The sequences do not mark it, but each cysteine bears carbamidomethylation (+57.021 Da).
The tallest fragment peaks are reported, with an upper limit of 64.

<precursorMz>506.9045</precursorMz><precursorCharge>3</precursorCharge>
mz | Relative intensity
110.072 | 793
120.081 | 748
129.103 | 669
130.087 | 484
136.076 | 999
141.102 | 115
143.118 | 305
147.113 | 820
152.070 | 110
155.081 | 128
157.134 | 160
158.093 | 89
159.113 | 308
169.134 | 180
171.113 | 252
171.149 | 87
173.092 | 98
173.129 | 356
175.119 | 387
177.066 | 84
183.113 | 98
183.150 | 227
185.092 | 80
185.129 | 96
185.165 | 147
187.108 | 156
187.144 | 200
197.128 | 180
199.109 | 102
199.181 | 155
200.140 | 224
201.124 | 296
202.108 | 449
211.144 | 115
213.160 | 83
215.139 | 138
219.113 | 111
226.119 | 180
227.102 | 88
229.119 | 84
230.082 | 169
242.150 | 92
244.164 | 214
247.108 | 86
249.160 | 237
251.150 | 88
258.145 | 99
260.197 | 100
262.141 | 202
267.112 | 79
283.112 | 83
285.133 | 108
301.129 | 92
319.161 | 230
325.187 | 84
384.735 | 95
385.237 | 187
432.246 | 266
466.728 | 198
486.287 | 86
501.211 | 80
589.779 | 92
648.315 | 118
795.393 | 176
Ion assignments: y1+ +K (147.11) | y2+ +D (262.14) | y3+ +G (319.16) | y4+ +I (432.25) | y6+ +TD (648.32) | y7+ +F (795.39) | y8++ +H (466.73) | y1-H2O+ (129.10) | y1-NH3+ (130.09) | a2+ (249.16) | int. HFTD (501.21) | imm. H (110.07) | imm. F (120.08) | imm. Y (136.08)
Proposed sequence: LYM[+15.9949]YHFTDIGDK
P(correct): 99%
Could also be: none in contention
Chemical formula: C70H99N15O21S; Theoretical neutral mass: 1517.6861 Da; From protein: Lipase maturation factor (CELE_K11G12.6, Q2L6Y0); Residues: 525-536; Protein's organism: Caenorhabditis elegans; Precursor neutral mass: 1517.692 Da; Order not fixed by the main ion series: L1-Y4, T7-D8

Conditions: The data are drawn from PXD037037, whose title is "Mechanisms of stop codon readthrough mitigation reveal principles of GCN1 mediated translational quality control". The study's record names Caenorhabditis elegans and Homo sapiens. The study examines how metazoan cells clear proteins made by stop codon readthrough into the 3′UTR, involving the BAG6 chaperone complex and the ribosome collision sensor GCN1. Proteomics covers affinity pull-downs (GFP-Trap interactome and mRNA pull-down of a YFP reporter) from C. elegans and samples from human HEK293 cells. Digestion protease: trypsin. Acquired on Q Exactive HF with HCD.